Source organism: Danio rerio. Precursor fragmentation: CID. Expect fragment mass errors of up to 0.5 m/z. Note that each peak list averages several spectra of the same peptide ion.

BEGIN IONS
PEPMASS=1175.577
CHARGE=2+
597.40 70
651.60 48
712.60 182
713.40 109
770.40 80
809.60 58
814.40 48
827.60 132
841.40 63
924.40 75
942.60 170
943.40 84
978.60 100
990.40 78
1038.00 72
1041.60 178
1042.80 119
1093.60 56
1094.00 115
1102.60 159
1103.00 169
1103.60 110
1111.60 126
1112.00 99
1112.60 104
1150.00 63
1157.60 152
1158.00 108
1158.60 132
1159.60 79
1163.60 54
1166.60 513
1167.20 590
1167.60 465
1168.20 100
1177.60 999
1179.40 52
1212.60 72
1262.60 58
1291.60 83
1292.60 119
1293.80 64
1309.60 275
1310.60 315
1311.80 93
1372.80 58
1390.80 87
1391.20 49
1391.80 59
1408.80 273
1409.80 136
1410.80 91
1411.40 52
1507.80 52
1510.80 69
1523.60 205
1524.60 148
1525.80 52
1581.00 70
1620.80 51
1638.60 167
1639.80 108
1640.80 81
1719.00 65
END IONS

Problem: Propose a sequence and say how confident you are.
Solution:
1. KIEIIDDDVPSFHAHGYHEK [near certain]

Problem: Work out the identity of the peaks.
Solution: 597.40 is b(5) | 712.60 is b(6) | 713.40 is b(6) M+1 | 770.40 is y(6) | 809.60 is b(7)-H2O | 827.60 is b(7) | 841.40 is y(7) | 924.40 is b(8)-H2O | 942.60 is b(8) | 943.40 is b(8) M+1 | 978.60 is y(8) | 1041.60 is b(9) | 1102.60 is b(19)++ or y(19)-H2O++ | 1111.60 is y(19)++ | 1166.60 is precursor-H2O++ | 1212.60 is y(10) | 1291.60 is y(11)-H2O | 1292.60 is y(11)-NH3 | 1309.60 is y(11) | 1372.80 is b(12) | 1390.80 is y(12)-H2O | 1408.80 is y(12) | 1409.80 is y(12) M+1 | 1523.60 is y(13) | 1524.60 is y(13) M+1 | 1581.00 is b(14) | 1620.80 is y(14)-H2O | 1638.60 is y(14)

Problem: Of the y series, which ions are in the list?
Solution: y6, y7, y8, y10, y11, y12, y13, y14 and y19.

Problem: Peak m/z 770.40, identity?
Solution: m/z 770.40 is assigned as y(6), that is, the last 6 residues (HGYHEK), charge 1+.

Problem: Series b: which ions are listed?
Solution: b5, b6, b7, b8, b9, b12 and b14.